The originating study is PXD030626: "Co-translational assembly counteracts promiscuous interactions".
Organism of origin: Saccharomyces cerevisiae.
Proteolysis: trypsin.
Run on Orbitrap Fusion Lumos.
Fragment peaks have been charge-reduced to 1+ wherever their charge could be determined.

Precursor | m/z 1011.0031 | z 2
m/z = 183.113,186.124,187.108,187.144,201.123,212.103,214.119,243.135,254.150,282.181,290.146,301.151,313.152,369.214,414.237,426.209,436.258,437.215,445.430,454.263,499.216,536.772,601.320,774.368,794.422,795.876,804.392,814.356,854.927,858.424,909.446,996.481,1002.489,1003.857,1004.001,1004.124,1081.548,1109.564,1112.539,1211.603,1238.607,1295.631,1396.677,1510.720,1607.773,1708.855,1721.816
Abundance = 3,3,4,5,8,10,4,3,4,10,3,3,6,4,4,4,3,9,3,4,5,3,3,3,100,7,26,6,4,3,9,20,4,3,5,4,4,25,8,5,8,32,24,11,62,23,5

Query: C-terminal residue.
Arginine, symbol R.

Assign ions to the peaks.
290.146 -> y2 | 437.215 -> y3 | 794.422 -> y6 | 909.446 -> y7 | 996.481 -> y8 | 1109.564 -> y9 | 1238.607 -> y10 | 1295.631 -> y11 | 1396.677 -> y12 | 1510.720 -> y13 | 1607.773 -> y14 | 804.392 -> y14++ | 1721.816 -> y15 | 201.123 -> b2 | 414.237 -> b4 | 795.876 -> y14-NH3++ | 183.113 -> b2-H2O | 282.181 -> b3-H2O | 1002.489 -> p-NH3++ | 186.124 -> int(VN-CO) | 187.108 -> int(SV) | 212.103 -> int(NP) | 214.119 -> int(VN) | 243.135 -> int(EL) | 301.151 -> int(SVN) | 313.152 -> int(PNT) | 499.216 -> int(PNTGE)

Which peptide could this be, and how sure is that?
LSVNPNTGELSDPFLFDR
Match probability: 0.99
Other contenders: none

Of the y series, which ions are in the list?
y2, y3, y6, y7, y8, y9, y10, y11, y12, y13, y14 and y15.

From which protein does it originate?
Mannosyl phosphorylinositol ceramide synthase regulatory protein CSG2 (CSG2, P35206), residues 226 to 243.

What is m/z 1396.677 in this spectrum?
The peak at m/z 1396.677 is assigned to y12, which represents the last 12 residues (TGELSDPFLFDR), charge 1+.